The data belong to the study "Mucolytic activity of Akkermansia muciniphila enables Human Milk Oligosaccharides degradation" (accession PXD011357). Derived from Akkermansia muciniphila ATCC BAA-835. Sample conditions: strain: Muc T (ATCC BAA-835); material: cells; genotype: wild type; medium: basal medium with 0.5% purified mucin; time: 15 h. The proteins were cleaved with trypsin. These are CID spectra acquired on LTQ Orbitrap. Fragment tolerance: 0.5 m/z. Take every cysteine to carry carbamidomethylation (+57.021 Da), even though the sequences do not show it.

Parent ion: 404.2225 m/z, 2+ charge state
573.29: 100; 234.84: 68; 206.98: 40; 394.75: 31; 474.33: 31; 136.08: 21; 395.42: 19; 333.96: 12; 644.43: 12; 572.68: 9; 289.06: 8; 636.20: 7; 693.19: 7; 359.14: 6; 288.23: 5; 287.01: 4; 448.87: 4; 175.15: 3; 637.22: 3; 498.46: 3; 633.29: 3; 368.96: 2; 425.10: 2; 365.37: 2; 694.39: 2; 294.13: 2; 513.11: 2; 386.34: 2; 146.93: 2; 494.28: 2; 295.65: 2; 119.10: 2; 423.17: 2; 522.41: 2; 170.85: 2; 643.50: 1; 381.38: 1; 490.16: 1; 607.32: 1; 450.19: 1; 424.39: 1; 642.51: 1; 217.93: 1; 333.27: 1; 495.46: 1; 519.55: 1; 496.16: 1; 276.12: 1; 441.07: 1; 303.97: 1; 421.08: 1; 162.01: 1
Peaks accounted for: 175.15 -> y1; 206.98 -> a2; 234.84 -> b2; 288.23 -> y2; 333.96 -> b3; 359.14 -> y3; 394.75 -> precursor-H2O 2+; 474.33 -> y4; 573.29 -> y5; 633.29 -> b6; 644.43 -> y6
First choice: YAVDALR
Confidence: 0.99
Modified residues: none | Calculated monoisotopic mass: 806.4287 Da | Precursor mass error: +2.2 ppm | Matched intensity: 70% | From protein: Meso-diaminopimelate D-dehydrogenase (Amuc_0581, B2UPE1) | Protein positions: 15-21 | Measured neutral mass: 806.430 Da | Order not fixed by the main ion series: none